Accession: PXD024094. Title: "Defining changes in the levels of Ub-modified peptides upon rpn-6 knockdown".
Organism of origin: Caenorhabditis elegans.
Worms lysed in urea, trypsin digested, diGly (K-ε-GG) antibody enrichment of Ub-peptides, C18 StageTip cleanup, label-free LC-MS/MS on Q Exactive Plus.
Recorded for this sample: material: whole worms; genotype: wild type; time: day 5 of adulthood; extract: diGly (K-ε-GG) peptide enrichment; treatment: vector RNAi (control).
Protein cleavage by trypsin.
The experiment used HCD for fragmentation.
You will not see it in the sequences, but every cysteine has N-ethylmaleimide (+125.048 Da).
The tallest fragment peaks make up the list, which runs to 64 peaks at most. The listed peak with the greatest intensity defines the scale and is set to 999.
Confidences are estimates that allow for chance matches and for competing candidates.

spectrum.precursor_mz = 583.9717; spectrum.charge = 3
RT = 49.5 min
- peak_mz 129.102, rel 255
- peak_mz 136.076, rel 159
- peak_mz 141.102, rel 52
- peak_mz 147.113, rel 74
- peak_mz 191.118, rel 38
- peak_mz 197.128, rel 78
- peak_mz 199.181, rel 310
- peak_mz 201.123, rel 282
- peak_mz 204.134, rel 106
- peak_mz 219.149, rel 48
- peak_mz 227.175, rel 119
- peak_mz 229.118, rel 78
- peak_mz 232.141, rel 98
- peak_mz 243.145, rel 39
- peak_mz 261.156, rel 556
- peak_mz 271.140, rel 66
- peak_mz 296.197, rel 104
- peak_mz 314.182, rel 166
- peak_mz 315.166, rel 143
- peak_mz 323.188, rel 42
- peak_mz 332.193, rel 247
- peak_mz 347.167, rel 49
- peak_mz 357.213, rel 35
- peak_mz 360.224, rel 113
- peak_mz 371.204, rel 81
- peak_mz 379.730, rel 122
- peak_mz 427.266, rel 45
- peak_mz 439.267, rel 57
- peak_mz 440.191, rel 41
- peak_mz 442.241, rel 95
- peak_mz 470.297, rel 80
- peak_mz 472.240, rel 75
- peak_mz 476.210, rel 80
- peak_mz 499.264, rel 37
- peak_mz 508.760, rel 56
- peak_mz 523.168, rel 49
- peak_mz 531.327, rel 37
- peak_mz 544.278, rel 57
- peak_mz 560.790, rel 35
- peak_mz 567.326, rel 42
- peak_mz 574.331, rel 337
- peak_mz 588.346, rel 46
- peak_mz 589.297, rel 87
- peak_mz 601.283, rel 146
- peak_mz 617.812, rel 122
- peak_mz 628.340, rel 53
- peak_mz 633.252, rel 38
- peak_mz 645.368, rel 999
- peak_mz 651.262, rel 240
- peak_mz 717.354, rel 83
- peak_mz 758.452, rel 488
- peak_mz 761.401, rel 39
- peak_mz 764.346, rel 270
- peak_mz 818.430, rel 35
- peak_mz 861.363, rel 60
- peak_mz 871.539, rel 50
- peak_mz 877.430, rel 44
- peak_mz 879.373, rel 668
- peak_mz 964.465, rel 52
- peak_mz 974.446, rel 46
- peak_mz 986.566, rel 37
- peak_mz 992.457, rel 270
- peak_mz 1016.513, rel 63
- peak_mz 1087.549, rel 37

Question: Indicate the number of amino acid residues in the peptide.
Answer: Residue count: 14.

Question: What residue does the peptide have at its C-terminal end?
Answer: Lysine, written K.

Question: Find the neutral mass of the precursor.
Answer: 1748.893 Da, obtained as 3 × (m/z − 1.00728).

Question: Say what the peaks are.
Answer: 129.102 [y1-H2O] | 136.076 [immonium Y] | 147.113 [y1] | 199.181 [int(II-CO)] | 201.123 [a2] | 204.134 [y2] | 227.175 [int(II)] | 229.118 [b2] | 314.182 [y3-H2O] | 315.166 [y3-NH3] | 323.188 [y5^2] | 332.193 [y3] | 357.213 [b3] | 371.204 [int(K(+114.04)Q)] | 379.730 [y6^2] | 427.266 [int(IAK(+114.04))] | 440.191 [b7^2] | 442.241 [int(AK(+114.04)Q)] | 472.240 [b4] | 499.264 [int(AK(+114.04)QG)] | 523.168 [int(DEYD)] | 574.331 [y4] | 601.283 [b5] | 628.340 [y5-NH3] | 645.368 [y5] | 758.452 [y6] | 761.401 [y12^2] | 764.346 [b6] | 861.363 [b7-H2O] | 871.539 [y7] | 879.373 [b7] | 964.465 [a8] | 974.446 [b8-H2O] | 986.566 [y8] | 992.457 [b8]

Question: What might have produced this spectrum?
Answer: {"DIKDEYDIIAK(+114.04)QGK": "firm"}

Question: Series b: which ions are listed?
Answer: b2, b3, b4, b5, b6, b7 and b8.